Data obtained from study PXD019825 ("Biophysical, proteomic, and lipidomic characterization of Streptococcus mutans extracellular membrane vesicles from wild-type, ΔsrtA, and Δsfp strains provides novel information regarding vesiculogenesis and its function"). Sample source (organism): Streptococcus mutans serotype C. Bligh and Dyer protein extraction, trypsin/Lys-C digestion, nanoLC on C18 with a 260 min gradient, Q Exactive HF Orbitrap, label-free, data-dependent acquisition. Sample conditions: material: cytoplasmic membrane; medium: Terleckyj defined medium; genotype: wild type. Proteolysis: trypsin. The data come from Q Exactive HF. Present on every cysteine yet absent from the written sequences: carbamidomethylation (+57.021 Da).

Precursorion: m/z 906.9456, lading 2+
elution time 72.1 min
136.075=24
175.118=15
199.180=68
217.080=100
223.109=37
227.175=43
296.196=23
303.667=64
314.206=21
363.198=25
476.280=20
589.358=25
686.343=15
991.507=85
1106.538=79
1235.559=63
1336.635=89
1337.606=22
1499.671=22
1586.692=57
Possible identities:
- ILSYTEN(+0.98)GTEDIISTR (prob. 99%)
Mods: deamidation on N7; Formula: C77H125N19O31; Theoretical neutral mass: 1811.8789 Da; Mass error: -1.2 ppm; Explained intensity: 76%; Cleavages seen: 10 of 15; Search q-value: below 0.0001; Protein's organism: Streptococcus mutans; Precursor neutral mass: 1811.877 Da; Residues the ladder does not order: G8-D11, S14-T15
Fragment assignments: immonium Y 136.075 | y1 175.118 | a2 199.180 | b2 227.175 | b3-H2O 296.196 | b3 314.206 | y3 363.198 | y4 476.280 | y5 589.358 | y9 991.507 | y10 1106.538 | y11 1235.559 | y12 1336.635 | b12 1337.606 | y13 1499.671 | y14 1586.692